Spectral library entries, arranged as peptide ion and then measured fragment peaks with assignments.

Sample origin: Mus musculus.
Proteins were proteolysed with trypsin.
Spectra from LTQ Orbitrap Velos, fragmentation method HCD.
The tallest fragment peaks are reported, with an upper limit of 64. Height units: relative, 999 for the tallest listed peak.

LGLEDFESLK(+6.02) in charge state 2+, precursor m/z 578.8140
1043.533;931 <y(9)>
1025.515;77 <y(9)-H2O>
986.513;308 <y(8)>
877.491;28
873.427;999 <y(7)>
855.416;252 <y(7)-H2O>
778.328;41
760.309;20
744.385;805 <y(6)>
726.377;44 <y(6)-H2O>
703.298;44
629.361;500 <y(5)>
608.216;26
590.209;63
574.249;53
562.247;54
521.187;48 <internal-EDFE>
503.178;44
482.293;275 <y(4)>
479.180;106 <internal-DFES>
477.234;20 <internal-FESL>
464.285;90 <y(4)-H2O>
461.166;101
427.181;44
415.182;71 <internal-GLED>
392.145;160 <internal-EDF>
374.134;94 <internal-EDF-H2O>
369.179;22
364.149;104 <internal-FES>
358.162;105 <internal-LED>
353.249;606 <y(3)>
346.141;100 <internal-FES-H2O>
328.130;24
300.156;102 <internal-GLE>
299.061;63
284.197;158 <b(3)>
280.191;60
277.118;137 <internal-FE>
266.217;149 <y(2)>
263.102;164 <internal-DF>
256.202;21 <a(3)>
245.076;109 <internal-ED>
243.134;200 <internal-LE>
239.175;86
237.124;26
235.107;127 <internal-DF-CO>
227.067;23 <internal-ED-H2O>
217.082;24 <internal-ES>
215.139;310 <internal-LE-CO>
211.181;22
201.124;26 <internal-SL>
199.071;65 <internal-ES-H2O>
178.054;56
173.129;60 <internal-SL-CO>
171.113;707 <b(2)>
153.133;326 <y(1)>
143.129;24
143.118;635 <a(2)>
136.106;168 <y(1)-NH3>
136.076;22
135.122;205 <y(1)-H2O>
133.086;52
120.081;313 <immonium F>
102.056;71 <immonium E>
Confidence: 99%